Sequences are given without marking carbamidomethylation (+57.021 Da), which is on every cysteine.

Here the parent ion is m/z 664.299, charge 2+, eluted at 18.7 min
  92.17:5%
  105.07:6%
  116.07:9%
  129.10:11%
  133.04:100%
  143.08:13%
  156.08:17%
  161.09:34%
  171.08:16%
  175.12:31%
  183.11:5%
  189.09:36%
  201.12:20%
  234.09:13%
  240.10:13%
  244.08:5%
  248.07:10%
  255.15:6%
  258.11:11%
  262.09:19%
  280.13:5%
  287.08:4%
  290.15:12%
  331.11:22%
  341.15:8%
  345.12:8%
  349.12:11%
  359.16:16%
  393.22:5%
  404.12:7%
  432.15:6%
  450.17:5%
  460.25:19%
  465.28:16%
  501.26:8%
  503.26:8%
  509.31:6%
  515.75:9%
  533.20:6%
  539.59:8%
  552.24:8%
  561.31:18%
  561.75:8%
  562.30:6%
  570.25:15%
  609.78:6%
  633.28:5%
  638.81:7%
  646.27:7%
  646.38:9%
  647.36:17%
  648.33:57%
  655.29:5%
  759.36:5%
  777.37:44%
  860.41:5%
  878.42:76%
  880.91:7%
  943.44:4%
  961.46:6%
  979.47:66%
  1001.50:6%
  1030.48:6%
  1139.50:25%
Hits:
1. TSCTTESTGLDR, 0.99
Modified residues: only the fixed ones
Theoretical neutral mass: 1326.5722 Da
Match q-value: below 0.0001
From protein: Reticulon-3 (Rtn3, Q9ES97)
Measured neutral mass: 1326.583 Da
Order not fixed by the main ion series: T1-S2, S7-T8, G9-L10
Peak assignments: imm(C(cam)) (133.04); y8 (878.42); y9 (979.47); y6 (648.33); y7 (777.37); b2 (189.09); a2 (161.09); y1 (175.12); y10 (1139.50); b3-H2O (331.11); y4 (460.25); CT internal (262.09); b2-H2O (171.08); y10²⁺ (570.25); CT-CO internal (234.09); y2 (290.15); b3 (349.12); SC internal (248.07); b4-H2O (432.15); y9-H2O (961.46); b5-H2O (533.20); y7-H2O (759.36); y8-H2O (860.41); b4 (450.17); precursor-H2O²⁺ (655.29); CT-H2O internal (244.08)

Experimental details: The sample analysed here came from Mus musculus. Conditions of this sample: material: brain tryptic digest; dose: 100 ng peptide injected. The protease here was trypsin. Fragment spectra were generated by HCD and measured on Q Exactive.